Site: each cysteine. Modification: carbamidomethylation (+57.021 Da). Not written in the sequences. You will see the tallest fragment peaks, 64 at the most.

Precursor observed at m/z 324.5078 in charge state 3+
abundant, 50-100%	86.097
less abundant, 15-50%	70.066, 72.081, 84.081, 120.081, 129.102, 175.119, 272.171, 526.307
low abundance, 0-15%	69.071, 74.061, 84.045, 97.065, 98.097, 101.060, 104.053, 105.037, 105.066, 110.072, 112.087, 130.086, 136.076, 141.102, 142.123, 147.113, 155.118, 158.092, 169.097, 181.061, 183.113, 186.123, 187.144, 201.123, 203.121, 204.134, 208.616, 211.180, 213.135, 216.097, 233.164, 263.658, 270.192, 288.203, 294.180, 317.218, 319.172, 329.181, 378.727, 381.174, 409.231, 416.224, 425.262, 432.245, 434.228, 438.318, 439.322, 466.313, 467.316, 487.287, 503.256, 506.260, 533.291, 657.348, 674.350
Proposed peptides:
1) SQVMTHLR | 99%
Precursor error: -0.3 ppm
Annotation: y1 (175.119), y2 (288.203), y3 (425.262), y3²⁺ (213.135), y4 (526.307), y4²⁺ (263.658), y5 (657.348), y5²⁺ (329.181), b2 (216.097), y1-NH3 (158.092), y7-NH3²⁺ (434.228), imm V (72.081), imm T (74.061), imm Q-NH3 (84.045), imm L/I (86.097), imm M (104.053), imm H (110.072), imm R-NH3 (112.087)
Looks chimeric with: RLPVSPSGR [z=3] - b2 (270.192), y3 (319.172), y4 (416.224), b4 (466.313), y5 (503.256)

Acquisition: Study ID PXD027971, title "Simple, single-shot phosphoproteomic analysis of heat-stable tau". The study's record names Macaca mulatta and Rattus norvegicus. Recorded for this sample: material: dorsolateral prefrontal cortex; time: 28.6 years of age; age group: aged; extract: heat-stable fraction, total lysate (unenriched). Digestion protease: trypsin. Acquisition instrument: Q Exactive.